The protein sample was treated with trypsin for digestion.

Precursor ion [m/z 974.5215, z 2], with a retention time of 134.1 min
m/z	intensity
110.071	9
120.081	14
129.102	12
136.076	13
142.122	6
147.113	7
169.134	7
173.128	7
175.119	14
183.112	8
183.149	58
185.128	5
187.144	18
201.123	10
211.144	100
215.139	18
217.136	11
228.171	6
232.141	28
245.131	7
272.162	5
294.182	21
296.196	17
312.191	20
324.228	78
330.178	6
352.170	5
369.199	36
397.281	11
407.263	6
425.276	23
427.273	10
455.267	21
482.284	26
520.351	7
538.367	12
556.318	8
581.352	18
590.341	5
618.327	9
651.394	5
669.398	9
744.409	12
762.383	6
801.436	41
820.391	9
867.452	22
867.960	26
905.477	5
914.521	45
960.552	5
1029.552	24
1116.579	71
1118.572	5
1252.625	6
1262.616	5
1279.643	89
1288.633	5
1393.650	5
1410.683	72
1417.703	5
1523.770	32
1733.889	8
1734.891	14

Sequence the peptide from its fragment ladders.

At charge 2+, a precursor m/z of 974.5215 gives a neutral mass of 1947.028 Da.

y series from the C-terminal end, starting value H2O + H+ (19.018):
y1 175.119: +156.101 = R
y2 232.141: +57.022 = G
y3 369.199: +137.058 = H
y4 482.284: +113.085 = L/I
y5 581.352: +99.068 = V
y6 744.409: +163.057 = Y
y7 801.436: +57.027 = G
y8 914.521: +113.085 = L/I
y9 1029.552: +115.031 = D
y10 1116.579: +87.027 = S
y11 1279.643: +163.064 = Y
y12 1410.683: +131.040 = M
y13 1523.770: +113.087 = L/I
y15 1733.889: +210.119 = maybe L/I + P; order not shown
Delta mass, final y ion to intact peptide (MH+): 214.15 = maybe L/I + T; order not shown

The b ions, taken from the N-terminus, build up from a proton (1.007):
b2 215.139: +214.132 = maybe L/I + T; order not shown
b3 312.191: +97.052 = P
b4 425.276: +113.085 = L/I
b6 669.398: +244.122 = maybe F + P, or L/I + M; order not shown

Sequence with mass gaps: <gap 214.132>PLLMYSDLGYVLHGR. L stands for leucine or isoleucine, which have the same mass.

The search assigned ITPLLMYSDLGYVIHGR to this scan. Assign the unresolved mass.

IT accounts for the 214.132 gap (calc. 214.132).
Total: 1947.029 Da calculated, 1947.028 Da from the precursor.

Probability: 99%
Peak labels: 110.071 is immonium H, 136.076 is immonium Y, 175.119 is y1, 183.149 is internal-PL-CO, 187.144 is a2, 211.144 is internal-PL, 215.139 is b2, 217.136 is internal-LM-CO, 232.141 is y2, 245.131 is internal-LM, 294.182 is b3-H2O, 312.191 is b3, 324.228 is internal-PLL, 352.170 is y3-NH3, 369.199 is y3, 397.281 is a4, 407.263 is b4-H2O, 425.276 is b4, 455.267 is internal-PLLM, 482.284 is y4, 520.351 is b5-H2O, 581.352 is y5, 651.394 is b6-H2O, 669.398 is b6, 744.409 is y6, 762.383 is y13++, 801.436 is y7, 867.452 is y15++, 867.960 is y15++ M+1, 914.521 is y8, 1029.552 is y9, 1116.579 is y10, 1262.616 is y11-NH3, 1279.643 is y11, 1393.650 is y12-NH3, 1410.683 is y12, 1523.770 is y13, 1733.889 is y15, 1734.891 is y15 M+1